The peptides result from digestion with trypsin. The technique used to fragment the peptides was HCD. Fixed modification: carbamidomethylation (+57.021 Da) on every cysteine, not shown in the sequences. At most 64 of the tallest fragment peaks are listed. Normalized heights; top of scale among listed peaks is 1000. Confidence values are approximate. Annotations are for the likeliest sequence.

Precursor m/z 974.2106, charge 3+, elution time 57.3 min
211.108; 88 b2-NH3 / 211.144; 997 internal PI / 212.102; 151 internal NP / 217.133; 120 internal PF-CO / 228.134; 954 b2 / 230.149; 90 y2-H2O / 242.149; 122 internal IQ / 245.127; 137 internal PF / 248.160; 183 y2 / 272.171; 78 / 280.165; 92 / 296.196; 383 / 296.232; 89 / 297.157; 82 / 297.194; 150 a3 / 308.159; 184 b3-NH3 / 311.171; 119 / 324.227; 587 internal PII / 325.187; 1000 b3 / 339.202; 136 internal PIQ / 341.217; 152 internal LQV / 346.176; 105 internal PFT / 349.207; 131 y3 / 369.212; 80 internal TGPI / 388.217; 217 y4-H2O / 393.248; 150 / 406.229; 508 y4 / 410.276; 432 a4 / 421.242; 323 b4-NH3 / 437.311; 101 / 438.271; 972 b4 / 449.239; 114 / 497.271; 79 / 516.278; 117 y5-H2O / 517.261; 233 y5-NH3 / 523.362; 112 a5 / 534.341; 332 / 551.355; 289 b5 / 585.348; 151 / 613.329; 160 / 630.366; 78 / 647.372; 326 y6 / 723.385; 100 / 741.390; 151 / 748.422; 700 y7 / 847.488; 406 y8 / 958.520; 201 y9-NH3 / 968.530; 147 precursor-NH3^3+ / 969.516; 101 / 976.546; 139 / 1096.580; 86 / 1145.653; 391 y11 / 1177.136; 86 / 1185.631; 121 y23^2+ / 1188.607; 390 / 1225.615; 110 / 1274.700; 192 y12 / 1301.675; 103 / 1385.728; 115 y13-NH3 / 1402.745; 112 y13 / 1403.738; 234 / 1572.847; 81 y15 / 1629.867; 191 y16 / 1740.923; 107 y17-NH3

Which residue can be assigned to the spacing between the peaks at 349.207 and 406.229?
Subtraction gives 57.022, which matches the residue mass of glycine (G) (57.021).

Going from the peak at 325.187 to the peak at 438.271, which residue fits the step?
With a residue mass of 113.084, leucine or isoleucine (L/I) matches the gap of 113.084.

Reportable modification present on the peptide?
No, nothing to report.

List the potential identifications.
INPIIPFTGPIQGGLQEGLQVTLQGTTK
Assignment confidence: near certain, 99%
Alternatives: nothing close

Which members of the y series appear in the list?
y2, y3, y4, y6, y7, y8, y11, y12, y13, y15, y16 and y23.